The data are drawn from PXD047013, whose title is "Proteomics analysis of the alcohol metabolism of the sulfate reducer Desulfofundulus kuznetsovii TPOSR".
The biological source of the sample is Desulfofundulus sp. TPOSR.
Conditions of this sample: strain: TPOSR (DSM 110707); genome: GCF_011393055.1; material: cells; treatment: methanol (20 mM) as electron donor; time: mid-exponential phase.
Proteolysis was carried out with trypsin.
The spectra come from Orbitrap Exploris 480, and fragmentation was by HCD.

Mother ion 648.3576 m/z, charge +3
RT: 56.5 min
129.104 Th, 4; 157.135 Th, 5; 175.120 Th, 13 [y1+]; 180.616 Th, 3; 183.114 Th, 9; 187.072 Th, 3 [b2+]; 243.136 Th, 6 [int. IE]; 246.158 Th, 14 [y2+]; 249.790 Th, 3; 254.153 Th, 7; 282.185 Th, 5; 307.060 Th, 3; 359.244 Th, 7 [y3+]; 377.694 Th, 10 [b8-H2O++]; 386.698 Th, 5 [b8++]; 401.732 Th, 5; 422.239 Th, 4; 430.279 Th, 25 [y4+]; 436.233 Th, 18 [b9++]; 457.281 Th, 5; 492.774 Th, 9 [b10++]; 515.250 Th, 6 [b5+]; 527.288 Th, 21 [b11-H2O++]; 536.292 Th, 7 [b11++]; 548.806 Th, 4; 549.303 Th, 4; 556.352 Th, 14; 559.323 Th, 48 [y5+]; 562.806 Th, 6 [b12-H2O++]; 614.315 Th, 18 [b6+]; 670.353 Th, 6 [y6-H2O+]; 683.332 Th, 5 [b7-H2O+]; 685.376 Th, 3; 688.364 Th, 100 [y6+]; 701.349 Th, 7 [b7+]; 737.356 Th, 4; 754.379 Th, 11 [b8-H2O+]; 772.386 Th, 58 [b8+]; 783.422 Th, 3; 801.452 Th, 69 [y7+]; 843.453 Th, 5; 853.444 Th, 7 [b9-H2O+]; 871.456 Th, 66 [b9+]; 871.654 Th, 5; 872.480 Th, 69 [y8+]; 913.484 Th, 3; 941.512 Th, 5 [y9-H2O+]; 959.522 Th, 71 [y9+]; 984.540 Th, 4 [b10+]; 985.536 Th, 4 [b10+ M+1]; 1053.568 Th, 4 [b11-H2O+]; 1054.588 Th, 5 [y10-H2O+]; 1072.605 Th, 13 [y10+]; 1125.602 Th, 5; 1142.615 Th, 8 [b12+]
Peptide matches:
- DAEKAVSAVLSAIEEALAR (99%)
Theoretical neutral mass: 1942.0371 Da | Backbone bonds with an ion: 15 of 18 | From protein: DNA-binding protein HU-beta (SAMN02745219_01013, A0A1M6DV52) | Location: 20-38